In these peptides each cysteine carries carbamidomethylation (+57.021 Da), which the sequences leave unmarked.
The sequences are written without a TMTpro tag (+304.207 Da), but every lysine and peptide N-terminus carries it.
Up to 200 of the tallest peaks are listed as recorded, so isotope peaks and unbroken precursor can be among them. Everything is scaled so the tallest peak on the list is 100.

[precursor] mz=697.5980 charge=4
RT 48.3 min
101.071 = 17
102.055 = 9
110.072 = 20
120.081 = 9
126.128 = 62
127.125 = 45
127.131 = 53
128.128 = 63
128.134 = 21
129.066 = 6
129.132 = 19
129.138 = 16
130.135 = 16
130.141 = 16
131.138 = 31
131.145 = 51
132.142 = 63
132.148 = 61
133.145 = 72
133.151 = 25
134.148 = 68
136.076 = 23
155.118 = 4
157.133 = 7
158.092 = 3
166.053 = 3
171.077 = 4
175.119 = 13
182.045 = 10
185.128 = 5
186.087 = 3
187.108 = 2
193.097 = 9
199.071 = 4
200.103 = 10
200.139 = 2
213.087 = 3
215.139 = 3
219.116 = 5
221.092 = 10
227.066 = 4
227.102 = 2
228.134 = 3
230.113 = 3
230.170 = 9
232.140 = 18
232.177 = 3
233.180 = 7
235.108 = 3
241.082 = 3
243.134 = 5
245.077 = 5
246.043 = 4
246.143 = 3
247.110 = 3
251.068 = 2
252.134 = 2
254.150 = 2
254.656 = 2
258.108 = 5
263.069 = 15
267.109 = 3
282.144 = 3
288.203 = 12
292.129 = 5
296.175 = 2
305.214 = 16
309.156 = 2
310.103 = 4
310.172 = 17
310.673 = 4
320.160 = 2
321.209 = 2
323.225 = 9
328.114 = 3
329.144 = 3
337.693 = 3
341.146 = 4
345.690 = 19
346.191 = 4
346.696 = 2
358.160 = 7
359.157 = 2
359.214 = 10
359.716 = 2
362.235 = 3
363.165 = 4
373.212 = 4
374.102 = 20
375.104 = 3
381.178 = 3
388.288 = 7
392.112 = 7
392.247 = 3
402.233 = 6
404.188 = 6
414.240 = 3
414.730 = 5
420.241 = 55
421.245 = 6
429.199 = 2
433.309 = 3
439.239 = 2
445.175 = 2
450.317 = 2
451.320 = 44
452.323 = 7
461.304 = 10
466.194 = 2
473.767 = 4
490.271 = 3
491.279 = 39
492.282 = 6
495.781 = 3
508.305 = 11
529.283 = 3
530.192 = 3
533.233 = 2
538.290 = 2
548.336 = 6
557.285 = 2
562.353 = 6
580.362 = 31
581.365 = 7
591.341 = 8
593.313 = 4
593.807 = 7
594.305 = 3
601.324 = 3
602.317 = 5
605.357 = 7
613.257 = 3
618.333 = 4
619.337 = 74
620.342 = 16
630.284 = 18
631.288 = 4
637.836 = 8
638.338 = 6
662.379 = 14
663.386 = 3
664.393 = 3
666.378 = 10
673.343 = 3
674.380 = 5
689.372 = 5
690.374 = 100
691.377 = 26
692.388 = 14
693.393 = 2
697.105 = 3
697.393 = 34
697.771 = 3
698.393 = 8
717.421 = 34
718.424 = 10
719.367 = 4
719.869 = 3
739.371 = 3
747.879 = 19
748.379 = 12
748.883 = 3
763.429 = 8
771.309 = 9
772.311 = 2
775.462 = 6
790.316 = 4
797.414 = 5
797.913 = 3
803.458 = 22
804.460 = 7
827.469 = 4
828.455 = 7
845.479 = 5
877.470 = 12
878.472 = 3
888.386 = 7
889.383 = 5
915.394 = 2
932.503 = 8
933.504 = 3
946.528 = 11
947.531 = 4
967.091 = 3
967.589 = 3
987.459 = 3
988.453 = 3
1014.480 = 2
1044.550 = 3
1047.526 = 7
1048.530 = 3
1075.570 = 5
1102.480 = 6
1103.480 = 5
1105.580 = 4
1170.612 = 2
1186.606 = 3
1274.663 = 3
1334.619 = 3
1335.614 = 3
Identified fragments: 101.071 (immonium Q), 102.055 (immonium E), 110.072 (immonium H), 126.128 (reporter ion), 127.125 (reporter ion), 127.131 (reporter ion), 128.128 (reporter ion), 128.134 (reporter ion), 129.132 (reporter ion), 129.138 (reporter ion), 130.135 (reporter ion), 130.141 (reporter ion), 131.138 (reporter ion), 131.145 (reporter ion), 132.142 (reporter ion), 132.148 (reporter ion), 133.145 (reporter ion), 133.151 (reporter ion), 134.148 (reporter ion), 136.076 (immonium Y), 157.133 (int AI-28), 185.128 (int AI), 193.097 (int GY-28), 200.103 (int AQ), 215.139 (int IE-28), 219.116 (int M[+15.9949]V-28), 221.092 (int GY), 227.066 (int ED-18), 230.113 (int TQ), 235.108 (int YA), 243.134 (int IE), 245.077 (int ED), 247.110 (int M[+15.9949]V), 258.108 (int QE), 263.069 (int DM[+15.9949]), 267.109 (int HE), 292.129 (int GYA), 305.214 (cleaved tag), 320.160 (int VGY), 329.144 (int AQE), 341.146 (int QET-18), 358.160 (int IED), 359.157 (int QET), 359.214 (y3(2+)), 359.716 (y3(2+) isotope), 363.165 (int YAQ), 374.102 (int EDM[+15.9949]-18), 375.104 (int EDM[+15.9949]-18 isotope), 392.112 (int EDM[+15.9949]), 392.247 (a1), 414.240 (y4-18(2+)), 414.730 (y4-17(2+)), 420.241 (b1), 421.245 (b1 isotope), 429.199 (int AIED), 433.309 (y1-18), 451.320 (y1), 452.323 (y1 isotope), 473.767 (y5(2+)), 491.279 (b2), 492.282 (b2 isotope), 529.283 (y6-18(2+)), 538.290 (y6(2+)), 562.353 (y2-18), 580.362 (y2), 581.365 (y2 isotope), 591.341 (a3), 593.313 (y7-18(2+)), 593.807 (y7-17(2+)), 594.305 (y7-17(2+) isotope), 601.324 (b3-18), 602.317 (y7(2+)), 619.337 (b3), 620.342 (b3 isotope), 637.836 (y8(2+)), 638.338 (y8(2+) isotope), 662.379 (a4), 663.386 (a4 isotope), 673.343 (b4-17), 690.374 (b4), 691.377 (b4 isotope), 717.421 (y3), 718.424 (y3 isotope), 719.367 (y9(2+)), 719.869 (y9(2+) isotope), 739.371 (y10-17(2+)), 747.879 (y10(2+)), 748.379 (y10(2+) isotope), 748.883 (y10(2+) 2nd isotope), 775.462 (a5), 797.414 (y11(2+)), 797.913 (y11(2+) isotope), 803.458 (b5), 804.460 (b5 isotope), 827.469 (y4-18), 828.455 (y4-17), 845.479 (y4), 932.503 (b6), 933.504 (b6 isotope), 946.528 (y5), 947.531 (y5 isotope), 1047.526 (b7), 1048.530 (b7 isotope), 1075.570 (y6), 1186.606 (y7-17), 1274.663 (y8)
Best hit: N[+0.9840]AQAIEDM[+15.9949]VGYAQETQHEK
Est. probability: 99%
Mods: deamidation on N1 and oxidation on M8
Molecular formula: C106[13C]14H189N27[15N]4O42S
Precursor error: -1.8 ppm
Explained intensity: 76%
Taxon: Homo sapiens
Observed mass: 2786.363 Da
Order taken from the database: none

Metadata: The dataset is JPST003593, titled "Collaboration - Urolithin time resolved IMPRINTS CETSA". Sampled organism(s): Homo sapiens. Recorded for this sample: strain: HEK293; material: cells; fraction: 2. Cleaved with trypsin. Spectra were recorded on Q Exactive using HCD fragmentation.